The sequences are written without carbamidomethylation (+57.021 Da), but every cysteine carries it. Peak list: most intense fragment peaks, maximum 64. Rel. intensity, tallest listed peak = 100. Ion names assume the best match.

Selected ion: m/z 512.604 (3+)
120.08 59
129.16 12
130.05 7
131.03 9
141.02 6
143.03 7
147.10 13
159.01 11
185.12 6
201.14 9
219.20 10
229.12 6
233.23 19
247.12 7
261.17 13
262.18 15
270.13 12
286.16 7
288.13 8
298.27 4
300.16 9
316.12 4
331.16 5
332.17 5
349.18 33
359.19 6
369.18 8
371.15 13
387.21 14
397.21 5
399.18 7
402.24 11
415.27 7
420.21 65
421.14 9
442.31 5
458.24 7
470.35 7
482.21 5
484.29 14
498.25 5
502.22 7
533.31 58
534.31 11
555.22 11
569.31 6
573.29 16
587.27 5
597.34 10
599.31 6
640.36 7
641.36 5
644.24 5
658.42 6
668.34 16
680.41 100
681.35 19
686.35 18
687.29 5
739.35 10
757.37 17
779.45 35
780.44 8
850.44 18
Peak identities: 147.10 y1, 262.18 y2, 349.18 y3, 420.21 y4, 533.31 y5, 680.41 y6, 779.45 y7, 850.44 y8, 482.21 y9++, 159.01 b2, 288.13 b3, 387.21 b4, 458.24 b5, 573.29 b6, 686.35 b7, 757.37 b8, 129.16 y1-H2O, 331.16 y3-H2O, 332.17 y3-NH3, 402.24 y4-H2O, 270.13 b3-H2O, 369.18 b4-H2O, 555.22 b6-H2O, 668.34 b7-H2O, 739.35 b8-H2O, 131.03 a2, 359.19 a4, 120.08 imm(F), 421.14 y4 M+1, 534.31 y5 M+1, 681.35 y6 M+1, 687.29 b7 M+1, 780.44 y7 M+1
Shortlist:
1. ASEVADLAVFLASDK (prob. 99%)
Monoisotopic mass: 1534.7879 Da
Bonds covered: 13 of 14
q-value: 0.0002
Neutral mass: 1534.790 Da

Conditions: Organisms in this study: Rhizobium sp. Leaf68 and Sphingomonas sp. Leaf257. Peptides were generated by digestion with trypsin. The fragmentation method was HCD, and the measurements were made on Orbitrap Fusion. Fragment masses are of low resolution, good to about 0.5 m/z.